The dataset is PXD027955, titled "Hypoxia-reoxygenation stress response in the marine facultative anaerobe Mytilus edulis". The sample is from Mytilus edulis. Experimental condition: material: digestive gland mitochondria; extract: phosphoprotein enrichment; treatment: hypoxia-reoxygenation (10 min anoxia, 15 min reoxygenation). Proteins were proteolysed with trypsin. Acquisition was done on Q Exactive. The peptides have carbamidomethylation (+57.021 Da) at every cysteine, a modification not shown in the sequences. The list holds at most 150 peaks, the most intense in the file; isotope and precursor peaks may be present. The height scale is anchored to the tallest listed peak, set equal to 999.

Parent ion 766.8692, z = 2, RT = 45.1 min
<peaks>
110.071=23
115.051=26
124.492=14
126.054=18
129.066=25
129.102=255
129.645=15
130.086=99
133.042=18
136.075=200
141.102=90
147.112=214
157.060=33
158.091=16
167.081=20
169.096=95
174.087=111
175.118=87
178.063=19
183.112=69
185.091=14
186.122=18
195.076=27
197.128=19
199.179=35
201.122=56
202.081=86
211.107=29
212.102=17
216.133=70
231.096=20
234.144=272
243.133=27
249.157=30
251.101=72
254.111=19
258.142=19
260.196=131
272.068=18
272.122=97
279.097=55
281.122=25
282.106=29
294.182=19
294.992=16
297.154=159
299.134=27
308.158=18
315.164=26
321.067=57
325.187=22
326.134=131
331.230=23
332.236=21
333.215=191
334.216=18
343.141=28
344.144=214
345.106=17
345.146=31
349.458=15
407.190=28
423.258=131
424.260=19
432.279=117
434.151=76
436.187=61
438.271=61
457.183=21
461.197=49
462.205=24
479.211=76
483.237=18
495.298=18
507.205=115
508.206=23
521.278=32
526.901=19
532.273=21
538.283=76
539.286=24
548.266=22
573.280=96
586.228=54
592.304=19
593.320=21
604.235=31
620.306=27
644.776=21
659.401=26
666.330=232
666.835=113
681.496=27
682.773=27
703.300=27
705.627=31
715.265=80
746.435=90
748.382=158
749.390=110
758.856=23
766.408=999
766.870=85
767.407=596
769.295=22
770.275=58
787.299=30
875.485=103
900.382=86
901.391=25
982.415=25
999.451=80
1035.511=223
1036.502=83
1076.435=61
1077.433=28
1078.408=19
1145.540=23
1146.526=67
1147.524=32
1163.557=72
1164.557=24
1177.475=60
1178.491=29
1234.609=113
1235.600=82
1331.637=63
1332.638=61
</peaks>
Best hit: NSPAQCESNLVVSK, almost certain
Molecular formula: C62H105N19O24S
Calculated mass: 1531.7301 Da
Error: -4.0 ppm
Explained intensity: 37%
Organism: Mytilus edulis
Order taken from the database: N1-S2, N9-L10
Fragment matches:
y1-H2O	129.102
y1-NH3	130.086
imm(C(cam))	133.042
y1	147.112
a2	174.087
b2	202.081
y2-H2O	216.133
y2	234.144
b3-H2O	281.122
b3-NH3	282.106
PAQ internal	297.154
b3	299.134
SNL internal	315.164
y3	333.215
y3 13C	334.216
y4	432.279
PAQC internal	457.183
y10-H2O(2+)	573.280
PAQCE internal	586.228
y6	659.401
y12(2+)	666.330
y12(2+) 13C	666.835
y7	746.435
parent(2+)	766.870
b7-H2O	769.295
b7-NH3	770.275
b7	787.299
y8	875.485
y9	1035.511
y10-H2O	1145.540
y10-NH3	1146.526
y10-NH3 13C	1147.524
y10	1163.557
y10 13C	1164.557
y11	1234.609
y12	1331.637
y12 13C	1332.638